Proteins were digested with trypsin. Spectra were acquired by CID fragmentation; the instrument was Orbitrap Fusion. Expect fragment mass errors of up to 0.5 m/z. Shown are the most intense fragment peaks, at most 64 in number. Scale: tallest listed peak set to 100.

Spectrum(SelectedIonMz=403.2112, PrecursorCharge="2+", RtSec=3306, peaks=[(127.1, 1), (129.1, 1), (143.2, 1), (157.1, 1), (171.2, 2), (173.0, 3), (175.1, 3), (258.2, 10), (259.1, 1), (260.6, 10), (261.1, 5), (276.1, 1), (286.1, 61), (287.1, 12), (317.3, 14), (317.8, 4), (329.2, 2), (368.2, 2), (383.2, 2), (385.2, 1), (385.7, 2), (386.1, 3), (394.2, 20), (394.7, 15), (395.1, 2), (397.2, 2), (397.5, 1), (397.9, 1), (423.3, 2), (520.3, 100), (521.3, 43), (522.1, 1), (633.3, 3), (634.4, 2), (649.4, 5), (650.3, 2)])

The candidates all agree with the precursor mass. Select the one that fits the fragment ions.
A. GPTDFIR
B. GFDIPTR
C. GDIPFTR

The answer is GDIPFTR, option C. Totals of matched b and y ions: 2 for A, 2 for B and 10 for C.

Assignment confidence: 99%
Assignments:
520.3 y4
286.1 b3
521.3 y4 iso1
394.2 parent-H2O++
317.3 y5++
260.6 y4++
258.2 a3 or y2-H2O
173.0 b2
633.3 y5
175.1 y1
383.2 b4
423.3 y3